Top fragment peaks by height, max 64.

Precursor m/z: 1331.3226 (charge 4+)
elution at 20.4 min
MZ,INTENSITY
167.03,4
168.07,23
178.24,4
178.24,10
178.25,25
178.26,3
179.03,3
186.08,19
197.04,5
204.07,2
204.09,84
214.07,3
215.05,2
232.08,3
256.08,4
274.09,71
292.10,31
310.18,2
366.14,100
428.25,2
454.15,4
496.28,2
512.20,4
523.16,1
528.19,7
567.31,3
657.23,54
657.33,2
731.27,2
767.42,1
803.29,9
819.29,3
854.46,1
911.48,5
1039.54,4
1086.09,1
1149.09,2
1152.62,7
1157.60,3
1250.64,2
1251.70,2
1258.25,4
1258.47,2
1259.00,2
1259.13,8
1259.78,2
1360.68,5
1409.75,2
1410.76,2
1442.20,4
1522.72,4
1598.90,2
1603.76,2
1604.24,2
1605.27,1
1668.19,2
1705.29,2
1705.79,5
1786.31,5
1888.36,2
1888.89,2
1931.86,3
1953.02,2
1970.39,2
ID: VTQVYAEN[Glycan:HexNAc5Hex6Fuc1NeuAc3]GTVLQGSTVASVYK isolated at M+1, 0.90
PTMs: an N-glycan of composition HexNAc5Hex6Fuc1NeuAc3 on N8; Chemical formula: C217H350N34O118; Intensity explained: 76%; From protein: Serum paraoxonase/arylesterase 1 (PON1, P27169); Species: Homo sapiens; Measured neutral mass: 5321.261 Da (M+1 peak); Residues whose order the peaks leave open: V1-V4, Y5-N8, G9-T10, T16-V17, S19-V20, Y21-K22
Explained peaks:
ox HexHexNAc: 366.14
ox HexNAc: 204.09
ox NeuAc-H2O: 274.09
ox HexHexNAcNeuAc: 657.23
ox NeuAc: 292.10
ox HexNAc-2H2O: 168.07
ox HexNAc-H2O: 186.08
Y1++: 1259.13
y11+: 1152.62
ox Hex2HexNAc: 528.19
y9+: 911.48
Y2++: 1360.68
Y4++: 1522.72
y10+: 1039.54
ox HexHexNAcFuc: 512.20
Y0++: 1157.60
y5+: 567.31
y14+ isotope: 1410.76
y2+: 310.18
y14+: 1409.75
Y5++: 1603.76
b4+: 428.25
y12+: 1251.70
y4+: 496.28
y8+: 854.46
y7+: 767.42

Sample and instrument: Sample source (organism): Homo sapiens. The sample: material: blood plasma IgG; clinical group: healthy control. The protease used was trypsin. Precursors were fragmented using HCD; instrument: Orbitrap Fusion Lumos.